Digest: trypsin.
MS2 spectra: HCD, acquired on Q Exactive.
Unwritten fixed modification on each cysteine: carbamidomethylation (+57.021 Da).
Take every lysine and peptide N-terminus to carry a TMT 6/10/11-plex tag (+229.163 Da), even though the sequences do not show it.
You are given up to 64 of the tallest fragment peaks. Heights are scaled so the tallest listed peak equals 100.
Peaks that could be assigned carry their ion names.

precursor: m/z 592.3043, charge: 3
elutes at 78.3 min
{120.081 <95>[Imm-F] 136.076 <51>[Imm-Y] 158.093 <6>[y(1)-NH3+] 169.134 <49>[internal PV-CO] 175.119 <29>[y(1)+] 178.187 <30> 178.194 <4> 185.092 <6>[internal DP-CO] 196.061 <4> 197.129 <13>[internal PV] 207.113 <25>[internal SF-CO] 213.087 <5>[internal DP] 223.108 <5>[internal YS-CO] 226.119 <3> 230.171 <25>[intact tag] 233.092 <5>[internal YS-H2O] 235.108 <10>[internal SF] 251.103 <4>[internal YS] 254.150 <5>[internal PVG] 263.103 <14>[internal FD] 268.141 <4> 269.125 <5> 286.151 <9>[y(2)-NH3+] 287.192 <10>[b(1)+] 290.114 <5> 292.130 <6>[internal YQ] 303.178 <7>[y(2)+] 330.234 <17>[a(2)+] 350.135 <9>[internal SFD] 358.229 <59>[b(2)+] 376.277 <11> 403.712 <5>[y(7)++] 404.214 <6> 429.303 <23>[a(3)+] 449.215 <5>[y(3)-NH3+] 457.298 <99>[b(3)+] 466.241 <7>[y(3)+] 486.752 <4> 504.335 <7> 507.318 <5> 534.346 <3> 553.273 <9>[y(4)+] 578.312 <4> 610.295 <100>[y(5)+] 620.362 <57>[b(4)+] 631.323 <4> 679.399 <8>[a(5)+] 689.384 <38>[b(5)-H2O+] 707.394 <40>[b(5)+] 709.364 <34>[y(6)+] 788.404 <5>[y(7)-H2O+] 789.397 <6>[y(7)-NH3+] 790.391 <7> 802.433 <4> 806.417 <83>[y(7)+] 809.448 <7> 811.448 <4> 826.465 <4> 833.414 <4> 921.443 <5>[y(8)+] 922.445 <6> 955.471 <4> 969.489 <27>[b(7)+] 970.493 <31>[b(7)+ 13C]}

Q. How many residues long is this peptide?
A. Peptide length = 14 residues.

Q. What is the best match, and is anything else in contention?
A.
  GAVYSFDPVGSYQR 0.99

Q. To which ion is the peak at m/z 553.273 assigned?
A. The ion y(4)+ gives the peak at m/z 553.273; it corresponds to the last 4 residues (SYQR), charge 1+.